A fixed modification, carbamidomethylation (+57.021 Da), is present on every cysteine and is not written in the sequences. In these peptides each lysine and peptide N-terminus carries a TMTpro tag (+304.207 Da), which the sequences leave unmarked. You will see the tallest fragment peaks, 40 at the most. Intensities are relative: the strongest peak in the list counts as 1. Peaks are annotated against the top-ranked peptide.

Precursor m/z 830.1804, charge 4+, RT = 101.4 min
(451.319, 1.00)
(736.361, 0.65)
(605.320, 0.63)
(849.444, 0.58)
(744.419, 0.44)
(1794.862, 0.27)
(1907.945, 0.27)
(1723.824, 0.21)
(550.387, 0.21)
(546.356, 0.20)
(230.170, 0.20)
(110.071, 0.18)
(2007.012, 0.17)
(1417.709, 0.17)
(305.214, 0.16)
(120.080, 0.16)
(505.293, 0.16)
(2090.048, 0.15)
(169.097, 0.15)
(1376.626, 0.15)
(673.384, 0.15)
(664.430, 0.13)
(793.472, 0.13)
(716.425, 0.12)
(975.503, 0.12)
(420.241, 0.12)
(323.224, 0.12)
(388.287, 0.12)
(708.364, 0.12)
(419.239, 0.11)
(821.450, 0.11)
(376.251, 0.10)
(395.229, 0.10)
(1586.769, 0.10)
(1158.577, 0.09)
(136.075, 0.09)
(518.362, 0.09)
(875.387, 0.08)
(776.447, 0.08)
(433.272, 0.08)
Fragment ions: 451.32 = y1; 550.39 = y2; 664.43 = y3; 793.47 = y4; 420.24 = b1; 605.32 = b3; 736.36 = b4; 849.44 = b5; 1376.63 = b10; 1586.77 = b12; 1723.82 = b13; 1794.86 = b14; 1907.95 = b15; 2007.01 = b16; 776.45 = y4-NH3; 2090.05 = b17-H2O; 708.36 = a4; 821.45 = a5; 419.24 = int(PLHA); 110.07 = immonium H; 305.21 = tag ion
Call: DGQMLPGEDEPLHALVTANTMENVK
Match confidence: 99%
PTMs: only the fixed ones
Elemental formula: C130[13C]14H235N33[15N]4O47S2
Matched intensity: 67%
Cleavages seen: 14 of 24
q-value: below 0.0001
Protein: Splicing factor 1 (Sf1, Q64213)
Organism: Mus musculus
Order taken from the database: G2-Q3, P6-E10, P11-L12, T17-M21

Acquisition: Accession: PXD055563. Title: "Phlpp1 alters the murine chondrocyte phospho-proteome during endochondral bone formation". Species of origin: Mus musculus. The sample: material: chondrocytes; extract: total protein (unenriched); fraction: 09. Proteolysis was carried out with trypsin. The instrument in this experiment was Orbitrap Fusion Lumos.